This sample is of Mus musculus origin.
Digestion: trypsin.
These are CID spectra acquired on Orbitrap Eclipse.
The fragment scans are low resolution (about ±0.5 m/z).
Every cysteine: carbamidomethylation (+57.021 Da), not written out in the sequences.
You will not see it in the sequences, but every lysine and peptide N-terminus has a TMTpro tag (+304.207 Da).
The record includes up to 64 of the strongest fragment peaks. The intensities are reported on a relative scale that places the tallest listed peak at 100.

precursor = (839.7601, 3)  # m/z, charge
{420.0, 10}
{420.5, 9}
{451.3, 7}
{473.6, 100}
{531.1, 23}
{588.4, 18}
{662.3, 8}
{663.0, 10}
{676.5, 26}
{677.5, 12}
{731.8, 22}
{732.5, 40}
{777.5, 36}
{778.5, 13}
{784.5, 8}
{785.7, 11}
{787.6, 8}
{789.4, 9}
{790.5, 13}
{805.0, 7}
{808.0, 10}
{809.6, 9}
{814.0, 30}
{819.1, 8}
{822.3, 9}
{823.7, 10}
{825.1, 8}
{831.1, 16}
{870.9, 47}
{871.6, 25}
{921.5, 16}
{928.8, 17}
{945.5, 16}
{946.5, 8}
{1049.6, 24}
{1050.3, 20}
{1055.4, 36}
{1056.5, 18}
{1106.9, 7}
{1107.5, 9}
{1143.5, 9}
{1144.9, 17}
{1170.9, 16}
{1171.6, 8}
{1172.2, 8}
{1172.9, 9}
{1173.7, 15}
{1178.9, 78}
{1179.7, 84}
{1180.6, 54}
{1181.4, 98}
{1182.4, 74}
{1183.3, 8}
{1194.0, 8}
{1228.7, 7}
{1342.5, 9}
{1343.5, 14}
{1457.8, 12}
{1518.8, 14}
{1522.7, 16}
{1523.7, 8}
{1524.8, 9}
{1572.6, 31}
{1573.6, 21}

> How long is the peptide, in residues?
Residue count: 16.

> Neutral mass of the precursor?
Neutral mass = 3 × (m/z − 1.00728) = 2516.258 Da.

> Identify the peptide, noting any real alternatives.
  DIEDYDTADDDLRPQK	99%

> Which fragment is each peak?
451.3 = y1, 676.5 = y3, 945.5 = y5, 473.6 = y5^2+, 531.1 = y6^2+, 588.4 = y7^2+, 731.8 = y10^2+, 789.4 = y11^2+, 870.9 = y12^2+, 928.8 = y13^2+, 1049.6 = y15^2+, 662.3 = b3, 777.5 = b4, 1055.4 = b6, 1342.5 = b9, 1457.8 = b10, 1572.6 = b11, 921.5 = b13^2+, 677.5 = y3 isotope, 778.5 = b4 isotope, 946.5 = y5 isotope, 1056.5 = b6 isotope, 1573.6 = b11 isotope

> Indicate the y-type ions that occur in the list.
y1, y3, y5, y6, y7, y10, y11, y12, y13 and y15.

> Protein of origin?
Rhodopsin kinase GRK1 (Grk1, Q9WVL4), residues 91 to 106.